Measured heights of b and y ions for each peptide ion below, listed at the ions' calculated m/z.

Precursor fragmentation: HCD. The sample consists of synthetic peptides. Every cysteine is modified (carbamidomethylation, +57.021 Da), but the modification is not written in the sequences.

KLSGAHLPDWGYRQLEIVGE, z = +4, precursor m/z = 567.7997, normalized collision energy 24
148.060	38	y1+
205.082	100	y2+
242.186	1	b2+
297.672	1	b6++
304.150	16	y3+
354.214	3	b7++
417.234	1	y4+
460.253	2	b9++
494.593	1	b13+++
537.279	1	b14+++
546.277	1	y5+
553.293	3	b10++
553.796	2	y9++
574.974	5	b15+++
581.804	1	b11++
594.336	2	b6+
617.988	92	b16+++
655.683	80	b17+++
663.336	1	b12++
688.706	13	b18+++
707.420	5	b7+
707.713	10	b19+++
741.386	1	b13++
861.957	1	b15++
919.500	3	b9+
926.479	61	b16++
983.021	68	b17++

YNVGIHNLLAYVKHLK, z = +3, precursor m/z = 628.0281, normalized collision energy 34
147.113	100	y1+
260.197	17	y2+
278.114	57	b2+
377.182	8	b3+
394.245	6	y6++
397.256	25	y3+
399.698	5	b7++
456.240	4	b8++
525.351	15	y4+
624.419	13	y5+
668.398	21	y11++
724.940	3	y12++
753.451	22	y13++
787.482	16	y6+
798.389	7	b7+
802.985	18	y14++
858.520	32	y7+
860.007	12	y15++
911.473	9	b8+
971.604	15	y8+
1084.688	7	y9+
1095.595	6	b10+
1198.731	11	y10+

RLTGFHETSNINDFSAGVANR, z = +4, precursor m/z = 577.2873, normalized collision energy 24
175.119	2	y1+
230.137	2	y4++
258.648	1	y5++
289.162	5	y2+
294.167	6	y6++
337.683	5	y7++
356.698	2	b6++
360.199	31	y3+
371.240	1	b3+
381.856	1	b10+++
411.217	3	y8++
419.551	2	b11+++
421.219	3	b7++
457.565	3	b12+++
459.267	15	y4+
468.730	1	y9++
471.743	4	b8++
495.908	20	b13+++
515.259	4	b9++
516.289	85	y5+
525.752	1	y10++
544.930	3	b14+++
572.281	49	b10++
573.941	16	b15+++
575.330	2	b5+
582.294	3	y11++
587.326	44	y6+
597.620	2	b16+++
616.627	3	b17+++
628.823	40	b11++
674.358	60	y7+
685.844	20	b12++
712.389	2	b6+
743.358	100	b13++
816.892	9	b14++
821.426	6	y8+
841.432	2	b7+
860.408	7	b15++
895.926	1	b16++
924.437	7	b17++
936.453	4	y9+
942.479	1	b8+
1029.511	1	b9+
1050.496	1	y10+

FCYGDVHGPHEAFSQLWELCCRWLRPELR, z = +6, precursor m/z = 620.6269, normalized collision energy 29
175.119	4	y1+
288.203	12	y2+
308.106	19	b2+
433.845	6	b11+++
457.524	10	b12+++
506.547	4	b13+++
514.298	2	y4+
520.275	12	y11+++
535.558	2	b14+++
563.289	31	y12+++
578.244	2	b15+++
585.743	6	b10++
625.315	100	y13+++
643.218	6	b5+
650.264	4	b11++
663.010	45	y14+++
685.783	13	b12++
705.696	15	y15+++
723.366	4	y10++
734.707	20	y16+++
759.317	8	b13++
783.730	12	y17+++
807.409	6	y18+++
850.423	6	y19+++
866.862	9	b15++

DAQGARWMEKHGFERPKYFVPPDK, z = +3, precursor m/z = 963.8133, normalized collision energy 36
147.113	9	y1+
187.071	2	b2+
262.140	7	y2+
315.130	1	b3+
359.193	36	y3+
372.151	1	b4+
443.188	1	b5+
456.245	100	y4+
555.314	1	y5+
599.290	3	b6+
684.317	1	b12++
785.369	1	b7+
822.373	1	b14++
900.423	5	b15++
916.409	1	b8+
1012.997	2	b17++
1045.452	4	b9+
1094.529	1	b18++
1146.075	7	y18++
1168.063	8	b19++
1173.547	4	b10+
1217.597	9	b20++

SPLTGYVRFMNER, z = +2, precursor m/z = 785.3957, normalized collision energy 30
175.119	100	y1+
185.092	33	b2+
298.176	30	b3+
304.162	7	y2+
399.224	18	b4+
456.245	8	b5+
586.287	16	y9++
619.309	5	b6+
636.811	15	y10++
693.353	6	y11++
696.313	29	y5+
718.377	5	b7+
741.880	8	y12++
874.478	21	b8+
1152.587	5	b10+
1266.630	14	b11+
1395.673	52	b12+

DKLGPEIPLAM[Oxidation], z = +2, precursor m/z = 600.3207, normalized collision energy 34
166.053	100	y1+
237.090	94	y2+
244.129	9	b2+
350.174	7	y3+
357.213	9	b3+
377.211	1	b7++
414.235	7	b4+
425.737	4	b8++
447.227	91	y4+
511.287	2	b5+
517.798	1	b10++
560.311	4	y5+
640.330	13	b6+
753.414	43	b7+
786.407	2	y7+
843.428	1	y8+
850.467	7	b8+
956.512	1	y9+
963.551	17	b9+
1034.588	13	b10+

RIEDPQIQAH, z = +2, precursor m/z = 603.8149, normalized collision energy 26
156.077	85	y1+
227.114	41	y2+
270.192	1	b2+
306.161	1	b5++
355.172	17	y3+
370.190	5	b6++
399.235	6	b3+
426.732	10	b7++
468.257	7	y4+
490.762	4	b8++
514.262	100	b4+
526.280	8	b9++
596.315	7	y5+
611.315	1	b5+
693.368	57	y6+
739.373	26	b6+
808.395	2	y7+
852.457	21	b7+
937.437	1	y8+
980.516	27	b8+
1050.521	1	y9+
1051.553	46	b9+

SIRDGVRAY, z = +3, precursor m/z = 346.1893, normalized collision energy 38
182.081	73	y1+
201.123	10	b2+
253.118	16	y2+
357.224	16	b3+
392.725	19	b7++
409.219	81	y3+
418.722	100	y7++
472.251	14	b4+
475.264	79	y8++
508.288	18	y4+
529.273	23	b5+
565.309	95	y5+
628.341	10	b6+
680.336	53	y6+

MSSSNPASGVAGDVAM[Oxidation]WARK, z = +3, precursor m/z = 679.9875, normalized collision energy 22
147.113	5	y1+
219.080	19	b2+
393.144	4	b4+
507.187	16	b5+
560.782	3	y10++
610.316	3	y11++
638.827	7	y12++
682.343	7	y13++
717.862	4	y14++
766.388	100	y15++
823.409	18	y16++
866.925	16	y17++
910.441	43	y18++
953.957	35	y19++
992.498	5	y8+